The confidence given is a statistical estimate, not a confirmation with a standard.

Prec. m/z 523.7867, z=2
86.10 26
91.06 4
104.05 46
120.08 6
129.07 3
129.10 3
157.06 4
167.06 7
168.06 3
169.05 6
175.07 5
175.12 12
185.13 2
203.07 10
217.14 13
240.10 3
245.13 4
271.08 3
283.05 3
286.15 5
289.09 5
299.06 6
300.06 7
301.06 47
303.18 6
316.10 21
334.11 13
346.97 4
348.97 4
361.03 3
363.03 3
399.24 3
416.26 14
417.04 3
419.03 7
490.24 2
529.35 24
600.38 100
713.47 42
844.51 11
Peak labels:
  175.12 y1 +R
  303.18 y2 +Q
  416.26 y3 +I
  529.35 y4 +L
  600.38 y5 +A
  713.47 y6 +I
  844.51 y7 +M
  203.07 b2 +DS
  334.11 b3 +M
  286.15 y2-NH3
  399.24 y3-NH3
  316.10 b3-H2O
  175.07 a2
  185.13 internal IA
  217.14 internal MI-CO
  245.13 internal MI
  86.10 imm(L/I)
  104.05 imm(M)
Putative peptide: DSMIALIQR
Est. probability: 99%
Other possibilities: none
PTMs: none
Precursor mass error: -0.2 ppm
Share of listed intensity explained: 73%
Bonds covered: 7 of 8
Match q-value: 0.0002
Observed mass: 1045.559 Da
Order taken from the database: D1-S2

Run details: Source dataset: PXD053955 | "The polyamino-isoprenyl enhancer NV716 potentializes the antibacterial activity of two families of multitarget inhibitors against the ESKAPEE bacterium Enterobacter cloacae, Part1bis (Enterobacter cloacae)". Sample: Enterobacter cloacae. The sample: strain: ATCC 23355; material: cell lysate; extract: streptavidin enrichment of click-labelled proteins. Proteolysis was carried out with trypsin. Spectra were acquired on Q Exactive Plus. Where isotope peaks gave a fragment's charge, it was converted to its singly charged m/z.